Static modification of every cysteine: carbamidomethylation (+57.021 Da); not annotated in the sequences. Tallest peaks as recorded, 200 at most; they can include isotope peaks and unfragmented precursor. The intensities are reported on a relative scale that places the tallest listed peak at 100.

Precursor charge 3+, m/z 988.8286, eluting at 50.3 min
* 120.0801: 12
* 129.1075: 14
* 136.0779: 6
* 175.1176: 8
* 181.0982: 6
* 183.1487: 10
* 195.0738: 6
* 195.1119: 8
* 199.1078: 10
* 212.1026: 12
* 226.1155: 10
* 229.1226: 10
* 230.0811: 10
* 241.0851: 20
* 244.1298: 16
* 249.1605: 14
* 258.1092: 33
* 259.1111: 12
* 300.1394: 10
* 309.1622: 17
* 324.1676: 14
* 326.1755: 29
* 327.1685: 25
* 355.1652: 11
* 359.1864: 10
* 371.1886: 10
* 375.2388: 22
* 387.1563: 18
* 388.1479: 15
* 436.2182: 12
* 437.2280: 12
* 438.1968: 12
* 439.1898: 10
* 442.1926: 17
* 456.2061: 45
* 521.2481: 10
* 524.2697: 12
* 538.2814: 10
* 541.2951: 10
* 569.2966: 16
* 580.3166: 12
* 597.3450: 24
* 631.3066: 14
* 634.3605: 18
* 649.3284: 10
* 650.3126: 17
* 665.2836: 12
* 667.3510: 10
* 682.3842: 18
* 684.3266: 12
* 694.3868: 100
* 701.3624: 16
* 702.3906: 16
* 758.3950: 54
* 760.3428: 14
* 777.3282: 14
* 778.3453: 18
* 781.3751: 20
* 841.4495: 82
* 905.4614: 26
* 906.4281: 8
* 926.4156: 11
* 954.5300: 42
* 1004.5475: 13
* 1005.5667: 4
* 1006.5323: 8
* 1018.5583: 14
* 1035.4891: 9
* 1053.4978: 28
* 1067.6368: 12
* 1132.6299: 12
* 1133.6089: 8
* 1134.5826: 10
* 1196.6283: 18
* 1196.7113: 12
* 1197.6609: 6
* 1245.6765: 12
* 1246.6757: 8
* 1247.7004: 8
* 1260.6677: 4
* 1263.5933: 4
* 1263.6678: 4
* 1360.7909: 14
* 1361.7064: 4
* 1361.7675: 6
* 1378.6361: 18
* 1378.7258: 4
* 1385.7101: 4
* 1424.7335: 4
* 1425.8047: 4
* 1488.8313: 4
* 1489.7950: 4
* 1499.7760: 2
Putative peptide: LYDKEEFQPLDPTQELIFPPELM[+15.9949]R
Confidence: 90%
Could also be: none in contention
Formula: C136H206N30O42S | Theoretical neutral mass: 2963.4627 Da | Intensity explained: 20% | Cleavages seen: 9 of 23 | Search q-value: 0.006 | Measured neutral mass: 2963.464 Da
Assigned peaks: 120.08 (immonium F), 136.08 (immonium Y), 175.12 (y1), 249.16 (a2), 371.19 (y6-NH3^2+), 597.35 (y5-CH4SO), 631.31 (b5-H2O), 649.33 (b5), 758.40 (y6), 760.34 (b6-H2O), 905.46 (y7), 1018.56 (y8), 1035.49 (b8-H2O), 1053.50 (b8), 1067.64 (y9-CH4SO), 1260.67 (y10), 1378.64 (b11), 1489.80 (y12)

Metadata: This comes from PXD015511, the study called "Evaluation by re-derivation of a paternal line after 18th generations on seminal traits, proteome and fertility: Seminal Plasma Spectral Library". Sample species: Oryctolagus cuniculus. Conditions of this sample: strain: paternal line R; material: seminal plasma; extract: 1D SDS-PAGE gel slices, in-gel trypsin digest. The sample was digested using trypsin. Acquisition was done on TripleTOF 5600.